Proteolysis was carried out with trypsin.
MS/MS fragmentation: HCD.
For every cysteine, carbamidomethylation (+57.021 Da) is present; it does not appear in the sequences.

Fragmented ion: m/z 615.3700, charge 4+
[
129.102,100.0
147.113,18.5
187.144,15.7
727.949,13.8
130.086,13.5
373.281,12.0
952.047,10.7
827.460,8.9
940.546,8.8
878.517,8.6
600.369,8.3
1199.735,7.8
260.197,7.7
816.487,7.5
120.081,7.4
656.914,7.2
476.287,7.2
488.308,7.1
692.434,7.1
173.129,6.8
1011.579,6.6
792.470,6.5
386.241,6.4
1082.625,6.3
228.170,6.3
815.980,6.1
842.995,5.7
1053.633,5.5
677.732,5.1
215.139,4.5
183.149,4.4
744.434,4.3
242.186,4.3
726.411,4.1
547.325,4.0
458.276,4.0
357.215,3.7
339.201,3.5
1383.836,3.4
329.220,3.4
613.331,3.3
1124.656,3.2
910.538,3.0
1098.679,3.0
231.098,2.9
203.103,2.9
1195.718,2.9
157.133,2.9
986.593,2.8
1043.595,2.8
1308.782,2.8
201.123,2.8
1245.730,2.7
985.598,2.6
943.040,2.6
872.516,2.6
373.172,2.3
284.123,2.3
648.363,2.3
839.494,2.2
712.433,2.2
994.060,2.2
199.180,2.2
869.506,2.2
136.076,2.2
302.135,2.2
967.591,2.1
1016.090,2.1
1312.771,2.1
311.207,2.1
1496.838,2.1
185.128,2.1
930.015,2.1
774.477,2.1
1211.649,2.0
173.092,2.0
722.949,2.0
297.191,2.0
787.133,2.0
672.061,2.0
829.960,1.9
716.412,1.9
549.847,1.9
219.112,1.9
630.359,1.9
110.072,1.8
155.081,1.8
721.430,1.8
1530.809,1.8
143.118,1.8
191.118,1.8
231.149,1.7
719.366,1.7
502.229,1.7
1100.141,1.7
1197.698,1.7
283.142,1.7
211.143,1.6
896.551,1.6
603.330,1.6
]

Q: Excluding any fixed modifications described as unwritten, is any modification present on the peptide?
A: No reportable modification.

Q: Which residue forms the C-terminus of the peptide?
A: Lysine, i.e. K.

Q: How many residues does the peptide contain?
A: Length: 22 residues.

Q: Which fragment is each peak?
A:
- 129.102: y1-H2O
- 147.113: y1
- 187.144: y3++
- 727.949: y13++
- 130.086: y1-NH3
- 373.281: y3
- 952.047: y17++
- 878.517: y16++
- 600.369: y10++
- 1199.735: y10
- 260.197: y2
- 120.081: Imm-F
- 656.914: y11++
- 476.287: internal SLKF
- 488.308: y4
- 692.434: y12++
- 173.129: internal SL-CO
- 792.470: y14++
- 228.170: b2
- 842.995: y15++
- 677.732: y18+++
- 215.139: internal IT
- 744.434: y20+++
- 242.186: y2-H2O
- 357.215: internal AAIT
- 329.220: internal KSL
- 1098.679: y9
- 231.098: internal TE
- 203.103: internal TE-CO
- 157.133: internal AI-CO
- 986.593: y8 isotope
- 1043.595: b19++
- 201.123: internal SL
- 985.598: y8
- 943.040: y17-H2O++
- 872.516: y7
- 373.172: internal ATEA
- 284.123: internal ATE-H2O
- 869.506: y16-H2O++
- 302.135: internal ATE
- 967.591: y8-H2O
- 1016.090: y18++
- 311.207: internal KSL-H2O
- 185.128: internal AI
- 774.477: b7
- 173.092: internal AT
- 297.191: b3-H2O
- 787.133: y21+++
- 716.412: y6
- 549.847: y9++
- 219.112: internal FA
- 155.081: internal AT-H2O
- 191.118: internal FA-CO
- 1100.141: b20++
- 211.143: b2-NH3
- 603.330: y5

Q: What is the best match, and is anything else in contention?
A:
1) VKSLKFATEAAITILRIDDLIK	confident, 99%

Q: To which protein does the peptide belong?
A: T-complex protein 1 subunit alpha (TCP1, P17987), residues 511 to 532.

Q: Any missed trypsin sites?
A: 3 found, after K2, K5 and R16.